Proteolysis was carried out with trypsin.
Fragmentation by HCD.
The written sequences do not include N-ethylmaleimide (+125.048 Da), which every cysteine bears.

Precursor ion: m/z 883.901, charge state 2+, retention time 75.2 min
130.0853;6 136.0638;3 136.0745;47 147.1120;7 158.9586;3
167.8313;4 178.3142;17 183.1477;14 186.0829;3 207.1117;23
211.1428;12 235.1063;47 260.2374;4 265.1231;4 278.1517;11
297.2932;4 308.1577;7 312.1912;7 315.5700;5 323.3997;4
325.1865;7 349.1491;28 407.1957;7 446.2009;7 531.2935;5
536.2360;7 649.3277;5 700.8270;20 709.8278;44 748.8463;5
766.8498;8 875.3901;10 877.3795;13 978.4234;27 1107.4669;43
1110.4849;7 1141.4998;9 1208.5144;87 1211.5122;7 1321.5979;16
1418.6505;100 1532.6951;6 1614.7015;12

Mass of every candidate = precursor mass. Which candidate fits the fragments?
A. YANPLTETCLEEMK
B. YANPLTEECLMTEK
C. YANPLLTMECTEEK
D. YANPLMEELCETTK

A fits best.

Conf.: secure, 99%
Peak labels: y_1-NH3 = 130.0853 | imm. Y = 136.0745 | y_1 = 147.1120 | PL-CO internal = 183.1477 | a_2 = 207.1117 | PL internal = 211.1428 | b_2 = 235.1063 | y_2 = 278.1517 | PLT internal = 312.1912 | NPL internal = 325.1865 | b_3 = 349.1491 | y_3 = 407.1957 | b_4 = 446.2009 | y_4 = 536.2360 | y_11-H2O(2+) = 700.8270 | y_11(2+) = 709.8278 | y_12(2+) = 766.8498 | prec-NH3(2+) = 875.3901 | y_6 = 877.3795 | y_7 = 978.4234 | y_8 = 1107.4669 | y_9 = 1208.5144 | y_10 = 1321.5979 | y_11 = 1418.6505 | y_12 = 1532.6951